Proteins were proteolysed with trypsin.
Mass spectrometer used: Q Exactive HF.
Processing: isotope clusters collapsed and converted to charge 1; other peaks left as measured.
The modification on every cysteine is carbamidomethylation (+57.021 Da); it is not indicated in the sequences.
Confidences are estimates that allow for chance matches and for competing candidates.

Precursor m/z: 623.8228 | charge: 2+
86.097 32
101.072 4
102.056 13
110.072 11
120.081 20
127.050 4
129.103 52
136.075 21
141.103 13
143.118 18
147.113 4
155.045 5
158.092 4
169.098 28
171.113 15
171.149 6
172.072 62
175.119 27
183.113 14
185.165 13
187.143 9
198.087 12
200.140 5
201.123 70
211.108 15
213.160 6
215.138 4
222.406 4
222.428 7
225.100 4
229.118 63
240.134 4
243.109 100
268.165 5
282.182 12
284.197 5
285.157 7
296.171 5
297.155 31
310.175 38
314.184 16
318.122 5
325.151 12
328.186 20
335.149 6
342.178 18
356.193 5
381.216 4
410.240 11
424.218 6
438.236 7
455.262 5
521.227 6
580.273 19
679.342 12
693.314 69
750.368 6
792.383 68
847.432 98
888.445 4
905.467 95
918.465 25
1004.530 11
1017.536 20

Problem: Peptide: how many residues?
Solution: 11 amino acid residues.

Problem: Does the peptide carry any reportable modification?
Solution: No.

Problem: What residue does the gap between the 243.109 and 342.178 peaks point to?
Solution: A gap of 99.069 fits valine (V), residue mass 99.068.

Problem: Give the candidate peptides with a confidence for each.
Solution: GNAVLVATWCR
Estimated confidence: very high, 99%

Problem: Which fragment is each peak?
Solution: y1 = 175.119, y2 = 335.149, y3 = 521.227, y5 = 693.314, y6 = 792.383, y7 = 905.467, y8 = 1004.530, b2 = 172.072, b3 = 243.109, b4 = 342.178, b5 = 455.262, y1-17 = 158.092, y2-17 = 318.122, y7-17 = 888.445, b2-17 = 155.045, b3-18 = 225.100, b4-17 = 325.151, b5-17 = 438.236, a4 = 314.184, int. AV-28 = 143.118, int. AV = 171.113, int. VL-28 = 185.165, int. VL = 213.160, int. AVL = 284.197, int. NAV = 285.157, L/I immonium = 86.097

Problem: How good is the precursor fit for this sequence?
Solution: Computed m/z 623.8217, giving +1.8 ppm error.

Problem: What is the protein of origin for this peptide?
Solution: FAD-binding PCMH-type domain-containing protein (BJF96_g5079, A0AA44WII7), residues 383 to 393; number of other genes with the same peptide: 1.

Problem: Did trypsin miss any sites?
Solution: None were missed.

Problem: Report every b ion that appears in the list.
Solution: b2, b3, b4 and b5.